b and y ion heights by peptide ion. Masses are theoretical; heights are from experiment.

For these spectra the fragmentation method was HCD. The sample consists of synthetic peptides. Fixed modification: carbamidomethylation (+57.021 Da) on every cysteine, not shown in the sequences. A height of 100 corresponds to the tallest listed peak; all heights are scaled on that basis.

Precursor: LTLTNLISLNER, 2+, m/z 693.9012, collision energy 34
mz=731.405 int=100 [y6+]
mz=618.321 int=95 [y5+]
mz=1059.579 int=54 [y9+]
mz=958.532 int=52 [y8+]
mz=215.139 int=51 [b2+]
mz=844.489 int=35 [y7+]
mz=1172.663 int=21 [y10+]
mz=175.119 int=14 [y1+]
mz=531.289 int=14 [y4+]
mz=418.204 int=12 [y3+]
mz=543.314 int=7 [b5+]
mz=656.398 int=6 [b6+]
mz=429.271 int=5 [b4+]
mz=304.162 int=4 [y2+]
mz=1273.711 int=4 [y11+]
mz=328.223 int=2 [b3+]

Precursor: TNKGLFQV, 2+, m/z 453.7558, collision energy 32
mz=514.298 int=100 [b5+]
mz=118.086 int=81 [y1+]
mz=661.367 int=69 [b6+]
mz=216.098 int=28 [b2+]
mz=401.214 int=28 [b4+]
mz=691.414 int=27 [y6+]
mz=789.425 int=23 [b7+]
mz=344.193 int=21 [b3+]
mz=246.145 int=15 [y2+]
mz=331.187 int=13 [b6++]
mz=805.457 int=9 [y7+]
mz=393.213 int=5 [y3+]

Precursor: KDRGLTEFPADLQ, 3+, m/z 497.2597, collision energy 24
mz=615.809 int=100 [b11++]
mz=672.351 int=62 [b12++]
mz=147.076 int=53 [y1+]
mz=474.251 int=11 [b8++]
mz=558.296 int=11 [b10++]
mz=260.160 int=8 [y2+]
mz=947.495 int=5 [b8+]
mz=522.777 int=3 [b9++]
mz=800.426 int=2 [b7+]
mz=1230.611 int=2 [b11+]
mz=543.277 int=1 [y5+]